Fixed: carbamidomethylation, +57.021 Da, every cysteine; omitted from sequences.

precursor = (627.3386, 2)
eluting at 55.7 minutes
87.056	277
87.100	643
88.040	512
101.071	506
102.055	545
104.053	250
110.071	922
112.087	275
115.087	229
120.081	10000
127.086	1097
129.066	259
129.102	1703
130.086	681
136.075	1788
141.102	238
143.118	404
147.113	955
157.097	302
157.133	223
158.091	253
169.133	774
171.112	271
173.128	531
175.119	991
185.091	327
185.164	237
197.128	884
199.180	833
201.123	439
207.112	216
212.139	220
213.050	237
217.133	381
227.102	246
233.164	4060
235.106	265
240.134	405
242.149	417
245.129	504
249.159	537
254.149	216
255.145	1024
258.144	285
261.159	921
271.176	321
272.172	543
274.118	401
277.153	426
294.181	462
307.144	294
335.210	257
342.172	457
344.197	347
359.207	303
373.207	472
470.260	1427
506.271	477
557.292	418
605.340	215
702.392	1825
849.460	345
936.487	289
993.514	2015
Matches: {"FIGSFPVFSPR": "99%"}
Modifications: none | Mass error: +1.8 ppm | Explained intensity: 59% | Cleavages seen: 9 of 10 | Observed mass: 1252.663 Da
Peak identities:
  175.119 y1
  272.172 y2
  359.207 y3
  506.271 y4
  605.340 y5
  702.392 y6
  849.460 y7
  936.487 y8
  993.514 y9
  261.159 b2
  158.091 y1-17
  255.145 y2-17
  233.164 a2
  143.118 IG-28 internal
  157.097 SP-28 internal
  169.133 PV-28 internal
  171.112 IG internal
  185.091 SP internal
  197.128 PV internal
  207.112 SF-28 internal
  217.133 FP-28 internal
  235.106 SF internal
  240.134 IGS-18 internal
  245.129 FP internal
  258.144 IGS internal
  344.197 FPV internal
  112.087 Imm-R-17
  120.081 Imm-F

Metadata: The protein sample was treated with trypsin for digestion. Note that fragmentation was by HCD.